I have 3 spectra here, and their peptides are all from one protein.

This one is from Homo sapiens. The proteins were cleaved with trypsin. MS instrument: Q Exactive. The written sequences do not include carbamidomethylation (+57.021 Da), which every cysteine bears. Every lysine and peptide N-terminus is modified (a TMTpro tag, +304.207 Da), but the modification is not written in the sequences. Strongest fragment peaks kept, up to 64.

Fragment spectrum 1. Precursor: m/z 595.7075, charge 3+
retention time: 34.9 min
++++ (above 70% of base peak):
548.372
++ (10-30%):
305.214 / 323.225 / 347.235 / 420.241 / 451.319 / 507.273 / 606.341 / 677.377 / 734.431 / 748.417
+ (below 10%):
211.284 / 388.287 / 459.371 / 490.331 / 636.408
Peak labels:
451.319	y1
548.372	y2
420.241	b1
507.273	b2
606.341	b3
677.377	b4
748.417	b5
490.331	int. GK
305.214	cleaved tag
Plausible peptides:
- DSVAAGKPK 0.99

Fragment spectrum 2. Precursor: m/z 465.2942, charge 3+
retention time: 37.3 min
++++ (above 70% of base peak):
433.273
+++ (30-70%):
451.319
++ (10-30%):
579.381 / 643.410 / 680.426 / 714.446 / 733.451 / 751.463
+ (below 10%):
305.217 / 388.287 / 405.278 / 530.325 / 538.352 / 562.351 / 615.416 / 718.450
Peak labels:
451.319	y1
579.381	y2
680.426	y3
751.463	y4
433.273	b1
530.325	b2
643.410	b3
714.446	b4
562.351	y2-NH3
733.451	y4-H2O
405.278	a1
615.416	a3
305.217	cleaved tag
Plausible peptides:
- QPLATQK 0.99

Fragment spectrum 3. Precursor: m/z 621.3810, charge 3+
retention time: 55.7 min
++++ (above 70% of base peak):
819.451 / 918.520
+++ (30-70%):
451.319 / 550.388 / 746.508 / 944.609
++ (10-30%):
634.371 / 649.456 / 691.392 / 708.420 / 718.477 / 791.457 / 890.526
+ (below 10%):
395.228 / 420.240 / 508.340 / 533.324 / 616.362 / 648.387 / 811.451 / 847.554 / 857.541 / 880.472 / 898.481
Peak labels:
451.319	y1
550.388	y2
649.456	y3
746.508	y4
847.554	y5
944.609	y6
420.240	b1
533.324	b2
634.371	b3
691.392	b4
819.451	b5
918.520	b6
616.362	b3-H2O
791.457	a5
890.526	a6
395.228	int. VPTP
Plausible peptides:
- DLTGQVPTPVVK 0.99

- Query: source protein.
  Microtubule-associated protein 1B (MAP1B, P46821).